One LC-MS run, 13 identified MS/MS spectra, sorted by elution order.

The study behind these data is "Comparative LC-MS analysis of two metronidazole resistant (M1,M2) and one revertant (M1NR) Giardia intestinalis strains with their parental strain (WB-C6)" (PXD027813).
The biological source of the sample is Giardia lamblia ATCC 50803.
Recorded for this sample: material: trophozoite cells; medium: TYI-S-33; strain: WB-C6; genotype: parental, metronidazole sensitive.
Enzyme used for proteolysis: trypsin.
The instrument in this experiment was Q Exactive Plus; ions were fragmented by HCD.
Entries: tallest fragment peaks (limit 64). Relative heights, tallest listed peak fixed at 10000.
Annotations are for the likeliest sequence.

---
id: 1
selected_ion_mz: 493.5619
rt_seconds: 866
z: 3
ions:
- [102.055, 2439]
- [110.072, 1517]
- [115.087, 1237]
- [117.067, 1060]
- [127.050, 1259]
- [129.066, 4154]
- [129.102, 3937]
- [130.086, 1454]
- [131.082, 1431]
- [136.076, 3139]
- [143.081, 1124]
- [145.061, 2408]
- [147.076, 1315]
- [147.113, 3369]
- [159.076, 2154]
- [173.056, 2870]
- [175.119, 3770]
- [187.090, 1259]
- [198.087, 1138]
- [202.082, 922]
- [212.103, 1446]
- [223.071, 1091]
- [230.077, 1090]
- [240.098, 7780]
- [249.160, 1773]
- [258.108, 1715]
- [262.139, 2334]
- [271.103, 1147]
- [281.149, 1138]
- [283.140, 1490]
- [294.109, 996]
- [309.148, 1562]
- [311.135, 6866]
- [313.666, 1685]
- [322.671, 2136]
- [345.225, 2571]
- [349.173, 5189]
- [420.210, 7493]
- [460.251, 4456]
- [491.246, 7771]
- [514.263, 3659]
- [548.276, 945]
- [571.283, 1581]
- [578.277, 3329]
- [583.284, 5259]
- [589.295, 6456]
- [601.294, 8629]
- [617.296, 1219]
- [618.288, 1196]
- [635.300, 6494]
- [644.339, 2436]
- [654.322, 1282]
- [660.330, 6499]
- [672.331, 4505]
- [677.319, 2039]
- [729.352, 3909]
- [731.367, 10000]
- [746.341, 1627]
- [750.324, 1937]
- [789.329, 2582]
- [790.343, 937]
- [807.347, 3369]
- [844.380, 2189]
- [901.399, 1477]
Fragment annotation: y1 +K (147.113), y2 +D (262.139), y3 +S (349.173), y4 +A (420.210), y5 +A (491.246), y6 +S (578.277), y7 +G (635.300), y8 +D (750.324), y9 +G (807.347), b4 (514.263), b5 +S (601.294), b6 +A (672.331), b7 +G (729.352), b8 +D (844.380), b9 +G (901.399), y1-H2O (129.102), y1-NH3 (130.086), y7-H2O²⁺ (309.148), b5-H2O (583.284), b6-H2O (654.322), a1 (102.055), a6 (644.339), internal-AA-CO (115.087), internal-GS-CO (117.067), internal-GS-H2O (127.050), internal-AG (129.066), internal-SA-CO (131.082), internal-AA (143.081), internal-GS (145.061), internal-SA (159.076), internal-GD (173.056), internal-GDG (230.077)
Sequences that fit:
1. ERLDSAGDGSAASDK | 99%
Cleavages seen: 11 of 14

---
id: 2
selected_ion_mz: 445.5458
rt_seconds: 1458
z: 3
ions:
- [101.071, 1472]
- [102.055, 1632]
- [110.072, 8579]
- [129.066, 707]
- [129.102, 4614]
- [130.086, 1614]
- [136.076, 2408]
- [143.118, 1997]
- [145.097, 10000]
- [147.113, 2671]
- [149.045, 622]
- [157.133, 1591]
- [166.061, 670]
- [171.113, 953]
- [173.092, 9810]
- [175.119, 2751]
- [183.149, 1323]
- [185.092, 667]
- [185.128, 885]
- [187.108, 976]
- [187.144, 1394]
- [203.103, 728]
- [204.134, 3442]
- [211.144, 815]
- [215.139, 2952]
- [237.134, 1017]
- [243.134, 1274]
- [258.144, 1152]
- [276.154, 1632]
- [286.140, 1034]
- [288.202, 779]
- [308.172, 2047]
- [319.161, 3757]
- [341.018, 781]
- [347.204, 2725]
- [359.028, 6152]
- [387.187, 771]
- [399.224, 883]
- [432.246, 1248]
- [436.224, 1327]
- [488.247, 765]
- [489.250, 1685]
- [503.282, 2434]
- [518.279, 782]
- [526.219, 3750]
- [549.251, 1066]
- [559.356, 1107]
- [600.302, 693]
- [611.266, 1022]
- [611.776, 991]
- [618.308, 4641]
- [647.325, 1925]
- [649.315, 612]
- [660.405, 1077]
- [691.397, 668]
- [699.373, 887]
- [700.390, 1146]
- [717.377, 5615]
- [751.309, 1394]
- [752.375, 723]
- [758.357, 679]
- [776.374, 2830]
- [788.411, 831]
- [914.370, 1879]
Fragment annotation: y1 +K (147.113), y2 +E (276.154), y3²⁺ +E (203.103), y5 +SG (549.251), y7 +SD (751.309), y8 +Y (914.370), y9²⁺ +H (526.219), y11²⁺ +AV (611.266), b2 +IA (185.128), y1-H2O (129.102), y1-NH3 (130.086), y2-H2O (258.144), y3-H2O (387.187), a2 (157.133), internal-AVH (308.172), E immonium (102.055), H immonium (110.072), Y immonium (136.076)
Sequences that fit:
1. IAVHYSDSGEEK | 99%
Cleavages seen: 9 of 11

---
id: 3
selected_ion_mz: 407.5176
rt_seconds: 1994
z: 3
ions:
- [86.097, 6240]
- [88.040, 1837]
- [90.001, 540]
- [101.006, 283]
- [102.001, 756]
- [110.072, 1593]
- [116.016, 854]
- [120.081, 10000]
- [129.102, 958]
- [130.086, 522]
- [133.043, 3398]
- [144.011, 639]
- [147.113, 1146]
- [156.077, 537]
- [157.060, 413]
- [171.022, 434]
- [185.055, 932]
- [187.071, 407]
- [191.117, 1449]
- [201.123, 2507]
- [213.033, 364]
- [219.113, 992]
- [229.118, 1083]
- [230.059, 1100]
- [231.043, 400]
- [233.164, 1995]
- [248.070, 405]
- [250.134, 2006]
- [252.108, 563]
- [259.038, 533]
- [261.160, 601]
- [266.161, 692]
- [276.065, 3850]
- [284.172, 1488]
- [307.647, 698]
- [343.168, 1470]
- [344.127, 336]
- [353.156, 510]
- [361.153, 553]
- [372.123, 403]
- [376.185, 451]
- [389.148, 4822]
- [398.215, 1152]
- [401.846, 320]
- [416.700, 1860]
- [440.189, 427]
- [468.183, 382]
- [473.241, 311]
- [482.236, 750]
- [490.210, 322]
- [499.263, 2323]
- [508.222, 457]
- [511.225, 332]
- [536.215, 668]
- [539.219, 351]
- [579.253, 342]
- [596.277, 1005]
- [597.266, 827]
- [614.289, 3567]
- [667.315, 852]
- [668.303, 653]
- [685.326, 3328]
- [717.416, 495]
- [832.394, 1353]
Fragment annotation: y1 +K (147.113), y2 +H (284.172), y3 +N (398.215), y4 +T (499.263), y4²⁺ (250.134), y5 +D (614.289), y5²⁺ (307.647), y6 +A (685.326), y6²⁺ (343.168), y7 +F (832.394), y7²⁺ (416.700), y8²⁺ +L (473.241), b2 +C(+57.02)D (276.065), b3 +L (389.148), b4 +F (536.215), y1-H2O (129.102), y1-NH3 (130.086), y2-H2O (266.161), y4-NH3 (482.236), y5-H2O (596.277), y5-NH3 (597.266), y6-H2O (667.315), y6-NH3 (668.303), a1 (133.043), a2 (248.070), a3 (361.153), a4 (508.222), internal-AD (187.071), internal-FA-CO (191.117), internal-DL-CO (201.123), internal-FA (219.113), internal-DL (229.118), internal-LF-CO (233.164), internal-NH (252.108), internal-LF (261.160), internal-TNH (353.156), internal-DLF (376.185), internal-DTNH (468.183), L/I immonium (86.097), D immonium (88.040), H immonium (110.072), F immonium (120.081)
Sequences that fit:
1. C(+57.02)DLFADTNHK | 99%
Cleavages seen: 8 of 9

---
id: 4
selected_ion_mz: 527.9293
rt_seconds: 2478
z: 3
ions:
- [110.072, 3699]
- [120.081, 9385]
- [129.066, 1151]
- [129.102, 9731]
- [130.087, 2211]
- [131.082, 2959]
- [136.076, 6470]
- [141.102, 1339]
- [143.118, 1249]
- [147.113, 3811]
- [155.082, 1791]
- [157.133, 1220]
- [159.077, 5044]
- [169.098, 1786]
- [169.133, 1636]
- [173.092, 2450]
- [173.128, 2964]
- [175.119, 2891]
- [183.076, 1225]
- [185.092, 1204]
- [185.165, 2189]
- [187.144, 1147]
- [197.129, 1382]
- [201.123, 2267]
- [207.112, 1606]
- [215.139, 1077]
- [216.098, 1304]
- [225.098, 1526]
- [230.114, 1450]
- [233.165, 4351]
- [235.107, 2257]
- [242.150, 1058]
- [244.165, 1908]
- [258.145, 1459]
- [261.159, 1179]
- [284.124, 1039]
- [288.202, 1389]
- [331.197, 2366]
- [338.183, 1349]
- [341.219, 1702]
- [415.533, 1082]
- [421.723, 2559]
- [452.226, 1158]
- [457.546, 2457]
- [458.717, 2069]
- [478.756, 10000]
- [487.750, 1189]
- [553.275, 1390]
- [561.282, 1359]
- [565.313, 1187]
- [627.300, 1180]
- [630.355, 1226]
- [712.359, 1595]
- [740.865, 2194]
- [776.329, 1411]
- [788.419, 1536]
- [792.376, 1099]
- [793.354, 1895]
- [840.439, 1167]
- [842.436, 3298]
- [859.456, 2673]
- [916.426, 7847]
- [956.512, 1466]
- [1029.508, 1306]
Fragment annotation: y1 +K (147.113), y8 (916.426), y8²⁺ (458.717), y9 +L (1029.508), y11²⁺ +SH (627.300), y13²⁺ +AV (712.359), y14²⁺ +G (740.865), b2 +TG (159.077), b3 +A (230.114), b6 +VSH (553.275), y1-H2O (129.102), y1-NH3 (130.087), y2-H2O (258.145), a2 (131.082), internal-PAD (284.124), internal-SHL (338.183), H immonium (110.072)
Sequences that fit:
1. TGAVSHLPADDELEK | 99%
Cleavages seen: 7 of 14

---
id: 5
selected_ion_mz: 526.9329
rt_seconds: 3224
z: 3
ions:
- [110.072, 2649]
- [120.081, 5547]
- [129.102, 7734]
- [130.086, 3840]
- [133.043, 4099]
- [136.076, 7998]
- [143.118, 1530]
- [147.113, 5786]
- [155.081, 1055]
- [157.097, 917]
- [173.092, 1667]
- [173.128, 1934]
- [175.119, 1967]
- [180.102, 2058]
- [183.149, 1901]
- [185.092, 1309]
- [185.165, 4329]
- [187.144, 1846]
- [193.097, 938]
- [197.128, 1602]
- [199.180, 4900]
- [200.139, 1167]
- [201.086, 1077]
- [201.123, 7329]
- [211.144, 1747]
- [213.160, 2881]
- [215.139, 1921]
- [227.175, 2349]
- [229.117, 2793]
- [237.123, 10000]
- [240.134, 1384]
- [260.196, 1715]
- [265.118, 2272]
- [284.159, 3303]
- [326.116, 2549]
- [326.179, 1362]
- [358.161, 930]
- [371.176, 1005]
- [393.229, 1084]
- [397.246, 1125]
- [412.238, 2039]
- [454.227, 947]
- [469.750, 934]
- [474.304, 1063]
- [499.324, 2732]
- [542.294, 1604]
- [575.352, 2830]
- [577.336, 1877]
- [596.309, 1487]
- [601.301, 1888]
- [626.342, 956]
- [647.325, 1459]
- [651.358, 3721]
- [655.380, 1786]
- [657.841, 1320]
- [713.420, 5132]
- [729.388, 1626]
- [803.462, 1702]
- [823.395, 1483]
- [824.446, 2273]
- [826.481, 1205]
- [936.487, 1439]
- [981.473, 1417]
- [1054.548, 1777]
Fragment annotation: y1 +K (147.113), y2 +L (260.196), y3²⁺ +L (187.144), y10 (1054.548), y11²⁺ +M(+15.99) (601.301), y12²⁺ +L (657.841), b2 +TY (265.118), y1-H2O (129.102), y1-NH3 (130.086), a2 (237.123), H immonium (110.072), Y immonium (136.076)
Sequences that fit:
1. TYLM(+15.99)SAAEHGELLK | 90%
Cleavages seen: 6 of 13

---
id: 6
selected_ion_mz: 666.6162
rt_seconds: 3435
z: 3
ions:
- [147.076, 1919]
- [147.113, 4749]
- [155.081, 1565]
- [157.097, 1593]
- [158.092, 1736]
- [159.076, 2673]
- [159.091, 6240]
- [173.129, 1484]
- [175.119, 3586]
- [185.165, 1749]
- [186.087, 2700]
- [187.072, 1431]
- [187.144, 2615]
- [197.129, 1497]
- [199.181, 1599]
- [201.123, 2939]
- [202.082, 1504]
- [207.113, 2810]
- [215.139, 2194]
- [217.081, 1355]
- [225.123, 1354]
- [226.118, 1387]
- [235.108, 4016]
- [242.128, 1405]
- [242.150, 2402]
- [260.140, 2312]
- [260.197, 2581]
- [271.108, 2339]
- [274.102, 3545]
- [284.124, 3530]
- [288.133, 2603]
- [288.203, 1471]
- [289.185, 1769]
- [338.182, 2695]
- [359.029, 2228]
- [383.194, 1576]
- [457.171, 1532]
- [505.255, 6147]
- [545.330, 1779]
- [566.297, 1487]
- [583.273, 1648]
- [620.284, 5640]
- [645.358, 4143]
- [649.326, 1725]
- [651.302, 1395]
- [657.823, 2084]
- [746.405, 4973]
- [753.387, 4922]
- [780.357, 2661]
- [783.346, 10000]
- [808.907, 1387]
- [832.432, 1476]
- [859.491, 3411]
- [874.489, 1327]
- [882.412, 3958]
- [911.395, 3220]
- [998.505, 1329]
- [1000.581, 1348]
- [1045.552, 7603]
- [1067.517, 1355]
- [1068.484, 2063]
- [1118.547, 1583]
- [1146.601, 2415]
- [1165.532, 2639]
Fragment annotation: y1 +R (175.119), y2 +I (288.203), y4 +GC(+57.02) (505.255), y5 +D (620.284), y6 +Y (783.346), y7 +V (882.412), y9 +GE (1068.484), y10 +P (1165.532), y10²⁺ (583.273), b2 +NA (186.087), a2 (158.092), internal-EPG (284.124), internal-PGEV (383.194)
Sequences that fit:
1. NASGVC(+57.02)DEPGEVYDGC(+57.02)IR | 99%
Cleavages seen: 9 of 17
Probable co-eluting peptide: WTGELTADAVAAK, 2+, precursor 666.84. Ions: y1 (147.113), b2 (288.133), y3 (289.185), y7 (645.358), y8 (746.405), y9 (859.491), y11 (1045.552), y12 (1146.601)

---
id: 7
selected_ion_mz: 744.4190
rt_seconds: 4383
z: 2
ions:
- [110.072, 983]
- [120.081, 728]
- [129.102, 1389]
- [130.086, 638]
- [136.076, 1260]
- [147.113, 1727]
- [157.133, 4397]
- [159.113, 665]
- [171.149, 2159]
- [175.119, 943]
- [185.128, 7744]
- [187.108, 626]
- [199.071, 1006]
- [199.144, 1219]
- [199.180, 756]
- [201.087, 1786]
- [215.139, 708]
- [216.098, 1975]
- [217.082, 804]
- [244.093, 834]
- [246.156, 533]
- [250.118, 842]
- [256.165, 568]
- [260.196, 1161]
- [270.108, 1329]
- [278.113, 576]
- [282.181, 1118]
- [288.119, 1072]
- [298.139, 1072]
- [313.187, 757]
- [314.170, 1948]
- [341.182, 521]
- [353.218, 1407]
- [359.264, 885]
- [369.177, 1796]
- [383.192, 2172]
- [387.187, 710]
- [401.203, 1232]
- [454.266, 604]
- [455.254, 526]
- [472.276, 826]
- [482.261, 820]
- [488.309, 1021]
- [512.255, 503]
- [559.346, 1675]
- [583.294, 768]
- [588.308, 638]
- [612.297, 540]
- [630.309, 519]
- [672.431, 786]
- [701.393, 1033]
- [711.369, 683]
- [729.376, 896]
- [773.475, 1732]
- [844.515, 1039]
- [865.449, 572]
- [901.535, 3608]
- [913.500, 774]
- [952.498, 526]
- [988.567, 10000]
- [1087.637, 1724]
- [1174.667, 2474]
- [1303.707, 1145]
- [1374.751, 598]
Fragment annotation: y1 +K (147.113), y2 +I (260.196), y3 +V (359.264), y4 +E (488.309), y5 +A (559.346), y6 +I (672.431), y7 +T (773.475), y8 +A (844.515), y9 +G (901.535), y10 +S (988.567), y11 +V (1087.637), y12 +S (1174.667), y13 +E (1303.707), y14 +A (1374.751), b2 +IA (185.128), b3 +E (314.170), b4 +S (401.203), y1-H2O (129.102), y1-NH3 (130.086), b4-H2O (383.192), b5-H2O (482.261), a2 (157.133), internal-SV-CO (159.113), internal-SV (187.108), internal-ES-H2O (199.071), internal-AE (201.087), internal-TI (215.139), internal-SGA (216.098), internal-ES (217.082), internal-AES-H2O (270.108), internal-AES (288.119), internal-AESV (387.187)
Sequences that fit:
1. IAESVSGATIAEVIK | 99%
Cleavages seen: 14 of 14

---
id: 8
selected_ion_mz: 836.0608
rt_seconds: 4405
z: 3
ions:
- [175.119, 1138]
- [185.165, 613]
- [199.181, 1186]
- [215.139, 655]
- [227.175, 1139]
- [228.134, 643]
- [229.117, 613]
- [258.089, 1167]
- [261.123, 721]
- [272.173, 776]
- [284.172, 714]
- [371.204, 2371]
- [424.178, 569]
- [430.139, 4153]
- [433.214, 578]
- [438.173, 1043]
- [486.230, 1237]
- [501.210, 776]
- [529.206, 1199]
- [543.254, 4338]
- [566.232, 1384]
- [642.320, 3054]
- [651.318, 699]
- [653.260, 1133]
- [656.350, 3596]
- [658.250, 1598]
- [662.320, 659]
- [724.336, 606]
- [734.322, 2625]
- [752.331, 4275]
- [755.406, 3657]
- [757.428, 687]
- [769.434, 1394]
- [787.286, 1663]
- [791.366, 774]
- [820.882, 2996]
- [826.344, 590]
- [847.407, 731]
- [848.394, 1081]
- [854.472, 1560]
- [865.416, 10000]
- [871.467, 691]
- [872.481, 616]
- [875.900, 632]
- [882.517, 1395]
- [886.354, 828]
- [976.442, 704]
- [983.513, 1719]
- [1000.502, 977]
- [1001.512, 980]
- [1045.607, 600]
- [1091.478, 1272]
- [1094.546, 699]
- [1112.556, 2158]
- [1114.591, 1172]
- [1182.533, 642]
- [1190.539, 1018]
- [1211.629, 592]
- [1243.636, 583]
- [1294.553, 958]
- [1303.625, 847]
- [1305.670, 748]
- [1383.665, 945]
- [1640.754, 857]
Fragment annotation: y2 +HK (284.172), y3 +S (371.204), b4 (438.173), b5 +Q (566.232), b6 +S (653.260), b7 +V (752.331), b8 +I (865.416), b8²⁺ (433.214), b12 (1294.553), b7-H2O (734.322), b8-H2O (847.407), b8-NH3 (848.394), a7 (724.336), internal-PC(+57.02)GD (430.139), internal-PC(+57.02)GDV (529.206), internal-PC(+57.02)GDVE (658.250)
Sequences that fit:
1. DNAHQSVIPC(+57.02)GDVEEITVGNSHK | 90%
Cleavages seen: 8 of 22

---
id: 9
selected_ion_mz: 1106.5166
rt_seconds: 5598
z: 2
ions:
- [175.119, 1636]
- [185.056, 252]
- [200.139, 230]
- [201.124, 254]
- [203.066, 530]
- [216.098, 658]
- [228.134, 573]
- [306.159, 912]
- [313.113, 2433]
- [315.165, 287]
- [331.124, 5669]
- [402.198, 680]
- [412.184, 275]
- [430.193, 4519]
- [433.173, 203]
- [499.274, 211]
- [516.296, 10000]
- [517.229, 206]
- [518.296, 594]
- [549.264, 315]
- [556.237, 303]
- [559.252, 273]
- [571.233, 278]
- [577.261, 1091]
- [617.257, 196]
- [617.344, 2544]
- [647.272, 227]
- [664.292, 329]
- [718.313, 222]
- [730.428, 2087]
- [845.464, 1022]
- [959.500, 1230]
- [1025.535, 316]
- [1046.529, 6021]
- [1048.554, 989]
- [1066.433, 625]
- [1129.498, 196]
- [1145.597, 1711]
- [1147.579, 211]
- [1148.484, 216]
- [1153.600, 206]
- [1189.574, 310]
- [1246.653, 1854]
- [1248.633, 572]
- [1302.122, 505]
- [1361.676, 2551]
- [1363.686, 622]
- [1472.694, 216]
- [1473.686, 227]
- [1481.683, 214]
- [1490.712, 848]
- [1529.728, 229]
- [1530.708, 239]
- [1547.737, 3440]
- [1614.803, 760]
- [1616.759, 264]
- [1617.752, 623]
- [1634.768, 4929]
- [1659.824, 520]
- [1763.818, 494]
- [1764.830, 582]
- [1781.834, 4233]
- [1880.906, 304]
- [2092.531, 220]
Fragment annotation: y1 +R (175.119), y2 +M (306.159), y4 +PL (516.296), y5 +T (617.344), y6 +L (730.428), y8 +ND (959.500), y9 +S (1046.529), y10 +V (1145.597), y11 +T (1246.653), y12 +D (1361.676), y13 +E (1490.712), y14 +G (1547.737), y15 +S (1634.768), y16 +F (1781.834), y17 +V (1880.906), b2 +DS (203.066), b3 +Q (331.124), b4 +V (430.193), b5 +F (577.261), b6 +S (664.292), b10 (1066.433), y4-NH3 (499.274), y13-H2O (1472.694), y13-NH3 (1473.686), y14-H2O (1529.728), y14-NH3 (1530.708), y15-H2O (1616.759), y15-NH3 (1617.752), y16-H2O (1763.818), b2-H2O (185.056), b3-H2O (313.113), b4-H2O (412.184), b5-H2O (559.252), b6-NH3 (647.272), b11-NH3 (1148.484), a4 (402.198), a5 (549.264), internal-QV-CO (200.139), internal-TV (201.124), internal-SQ (216.098), internal-QV (228.134), internal-SQV (315.165), y16-H2O 13C (1764.830)
Sequences that fit:
1. DSQVFSGEDTVSNDLTPLMR at M+1 | 90%
Cleavages seen: 16 of 19

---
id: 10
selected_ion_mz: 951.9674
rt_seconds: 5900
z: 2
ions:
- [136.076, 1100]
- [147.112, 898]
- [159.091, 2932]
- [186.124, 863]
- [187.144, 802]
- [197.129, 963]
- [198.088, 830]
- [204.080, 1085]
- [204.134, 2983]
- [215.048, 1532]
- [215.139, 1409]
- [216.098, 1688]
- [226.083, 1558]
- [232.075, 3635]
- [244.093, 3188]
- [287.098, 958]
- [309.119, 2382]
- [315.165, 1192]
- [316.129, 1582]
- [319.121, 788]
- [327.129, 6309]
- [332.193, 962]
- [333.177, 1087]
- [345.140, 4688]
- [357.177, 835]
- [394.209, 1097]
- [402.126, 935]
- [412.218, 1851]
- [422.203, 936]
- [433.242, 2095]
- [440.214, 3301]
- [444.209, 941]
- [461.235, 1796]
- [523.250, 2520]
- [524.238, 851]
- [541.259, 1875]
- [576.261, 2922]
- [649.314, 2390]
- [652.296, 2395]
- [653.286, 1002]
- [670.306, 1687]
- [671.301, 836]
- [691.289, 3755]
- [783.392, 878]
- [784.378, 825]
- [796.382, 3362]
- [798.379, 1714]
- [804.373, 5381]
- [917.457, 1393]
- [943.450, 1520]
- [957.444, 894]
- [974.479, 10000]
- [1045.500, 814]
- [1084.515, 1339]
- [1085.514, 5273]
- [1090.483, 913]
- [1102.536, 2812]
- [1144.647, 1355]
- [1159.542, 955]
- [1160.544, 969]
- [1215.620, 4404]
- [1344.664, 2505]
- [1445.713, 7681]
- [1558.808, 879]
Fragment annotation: y1 +K (147.112), y2 +G (204.134), y3 +E (333.177), y4 +Q (461.235), y5 +D (576.261), y6 +D (691.289), y7 +L (804.373), y8 +L (917.457), y9 +G (974.479), y10 +Q (1102.536), y11 +L (1215.620), y12 +E (1344.664), y13 +T (1445.713), y14 +I (1558.808), b2 +EN (244.093), b3 +T (345.140), y2-H2O (186.124), y3-H2O (315.165), y4-NH3 (444.209), y9-NH3 (957.444), y10-NH3 (1085.514), b2-H2O (226.083), b3-H2O (327.129), b4-H2O (440.214), b5-H2O (541.259), b6-H2O (670.306), b7-H2O (783.392), b7-NH3 (784.378), a2 (216.098), p-NH3²⁺ (943.450), internal-TI-CO (187.144), internal-TI-H2O (197.129), internal-TI (215.139)
Sequences that fit:
1. ENTITELQGLLDDQEGK | 99%
Cleavages seen: 15 of 16

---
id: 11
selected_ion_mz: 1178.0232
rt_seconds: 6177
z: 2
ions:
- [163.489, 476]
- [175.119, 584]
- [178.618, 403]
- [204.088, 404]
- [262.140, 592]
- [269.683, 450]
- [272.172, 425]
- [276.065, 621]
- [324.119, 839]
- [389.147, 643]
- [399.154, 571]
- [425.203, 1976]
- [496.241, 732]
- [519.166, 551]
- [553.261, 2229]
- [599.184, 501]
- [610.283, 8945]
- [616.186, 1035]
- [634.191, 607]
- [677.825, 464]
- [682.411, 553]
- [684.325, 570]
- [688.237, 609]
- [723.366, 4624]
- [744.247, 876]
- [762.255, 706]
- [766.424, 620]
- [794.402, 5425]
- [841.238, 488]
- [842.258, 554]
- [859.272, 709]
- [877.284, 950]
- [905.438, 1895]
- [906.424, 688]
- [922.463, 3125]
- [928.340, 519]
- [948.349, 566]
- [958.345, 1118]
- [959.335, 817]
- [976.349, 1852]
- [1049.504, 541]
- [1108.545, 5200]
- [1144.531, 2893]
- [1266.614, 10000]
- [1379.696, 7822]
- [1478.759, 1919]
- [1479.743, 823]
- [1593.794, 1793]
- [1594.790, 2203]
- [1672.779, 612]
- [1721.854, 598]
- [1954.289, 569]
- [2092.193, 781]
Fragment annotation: y2 +DK (262.140), y3 +Y (425.203), y4 +A (496.241), y5 +G (553.261), y6 +G (610.283), y7 +L (723.366), y8 +A (794.402), y9 +Q (922.463), y10 +W (1108.545), y12 +SA (1266.614), y13 +L (1379.696), y14 +V (1478.759), y15 +D (1593.794), y16 +Q (1721.854), b6 (519.166), b7 +D (634.191), b8 +Q (762.255), b9 +D (877.284), b10 +V (976.349), y9-NH3 (905.438), b7-H2O (616.186), b8-H2O (744.247), b9-H2O (859.272), b10-H2O (958.345), a10 (948.349), y15 13C (1594.790)
Sequences that fit:
1. GSGSDDDQDVLSAWQALGGAYDK | 99%
Cleavages seen: 15 of 22

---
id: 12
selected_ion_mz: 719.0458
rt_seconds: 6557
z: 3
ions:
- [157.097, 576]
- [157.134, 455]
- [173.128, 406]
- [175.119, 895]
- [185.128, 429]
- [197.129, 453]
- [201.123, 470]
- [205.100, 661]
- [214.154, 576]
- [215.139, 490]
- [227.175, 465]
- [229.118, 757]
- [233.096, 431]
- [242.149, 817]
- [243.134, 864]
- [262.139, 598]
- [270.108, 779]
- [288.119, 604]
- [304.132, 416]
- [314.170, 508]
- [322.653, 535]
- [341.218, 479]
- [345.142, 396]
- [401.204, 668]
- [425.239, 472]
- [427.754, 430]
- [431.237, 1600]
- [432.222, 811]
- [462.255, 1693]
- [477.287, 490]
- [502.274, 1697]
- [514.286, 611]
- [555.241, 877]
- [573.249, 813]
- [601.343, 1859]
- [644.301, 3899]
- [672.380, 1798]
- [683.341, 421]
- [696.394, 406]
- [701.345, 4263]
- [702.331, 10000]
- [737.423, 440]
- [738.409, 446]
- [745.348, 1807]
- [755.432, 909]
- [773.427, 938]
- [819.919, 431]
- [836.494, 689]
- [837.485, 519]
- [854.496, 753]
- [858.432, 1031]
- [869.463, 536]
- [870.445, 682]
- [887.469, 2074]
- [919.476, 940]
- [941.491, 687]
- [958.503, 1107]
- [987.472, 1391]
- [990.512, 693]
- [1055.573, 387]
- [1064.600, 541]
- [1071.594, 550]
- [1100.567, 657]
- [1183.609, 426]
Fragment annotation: y1 +R (175.119), y3 +QE (432.222), y5 +PD (644.301), y5²⁺ (322.653), y6 +T (745.348), y7 +L (858.432), y8 +E (987.472), y9 +L (1100.567), b3 +ASE (288.119), b4 +L (401.204), b5 +L (514.286), b11 (1055.573), y16-NH3²⁺ (869.463), y18-NH3²⁺ (990.512), b3-H2O (270.108), b7-H2O (696.394), internal-ALE (314.170)
Sequences that fit:
1. ASELLTVAQAALELTPDQER | 99%
Cleavages seen: 10 of 19
Probable co-eluting peptide: QLVTELAVVELANTAVAGAQR, 3+, precursor 718.40. Ions: b2 (242.149), b3 (341.218), y4 (431.237), y5 (502.274), y6 (601.343), y7 (672.380), b7 (755.432), y8 (773.427), b8 (854.496), y9 (887.469), y10 (958.503), y11 (1071.594)

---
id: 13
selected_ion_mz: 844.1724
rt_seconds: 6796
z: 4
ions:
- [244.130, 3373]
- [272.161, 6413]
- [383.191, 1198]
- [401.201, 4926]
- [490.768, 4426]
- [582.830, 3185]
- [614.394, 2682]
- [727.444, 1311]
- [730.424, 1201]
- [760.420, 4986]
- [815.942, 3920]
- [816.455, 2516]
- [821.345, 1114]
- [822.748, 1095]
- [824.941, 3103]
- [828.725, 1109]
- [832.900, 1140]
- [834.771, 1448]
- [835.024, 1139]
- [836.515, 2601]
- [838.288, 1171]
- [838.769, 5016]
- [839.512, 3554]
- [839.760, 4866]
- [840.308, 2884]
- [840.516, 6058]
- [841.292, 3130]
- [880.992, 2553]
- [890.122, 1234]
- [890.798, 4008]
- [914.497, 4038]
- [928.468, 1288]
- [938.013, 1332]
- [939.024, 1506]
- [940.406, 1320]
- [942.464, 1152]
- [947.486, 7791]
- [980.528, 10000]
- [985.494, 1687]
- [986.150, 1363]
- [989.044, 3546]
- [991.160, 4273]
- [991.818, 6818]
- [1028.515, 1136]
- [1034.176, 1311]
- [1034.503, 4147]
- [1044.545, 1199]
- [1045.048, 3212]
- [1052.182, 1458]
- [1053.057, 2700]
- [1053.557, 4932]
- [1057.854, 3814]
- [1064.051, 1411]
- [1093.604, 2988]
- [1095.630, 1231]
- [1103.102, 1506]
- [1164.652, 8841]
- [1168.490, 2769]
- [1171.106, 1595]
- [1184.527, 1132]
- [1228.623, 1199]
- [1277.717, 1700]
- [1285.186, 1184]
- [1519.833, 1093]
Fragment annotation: y6 (614.394), y9 +HND (980.528), y9²⁺ (490.768), y10 +I (1093.604), y11 +A (1164.652), y11²⁺ (582.830), y12 +I (1277.717), y14 +NQ (1519.833), y14²⁺ (760.420), y16²⁺ +LQ (880.992), y17²⁺ +N (938.013), y19²⁺ +ET (1053.057), y23²⁺ (1285.186), y24³⁺ +T (890.798), y27³⁺ +MGD (991.818), b3 +SLA (272.161), b4 +E (401.201), y15-NH3²⁺ (815.942), y19-NH3²⁺ (1044.545), b4-H2O (383.191), y19²⁺ 13C (1053.557)
Sequences that fit:
1. SLAEMGDTHNNVETNLQNQIAIHNDAIAALR | 90%
Cleavages seen: 13 of 30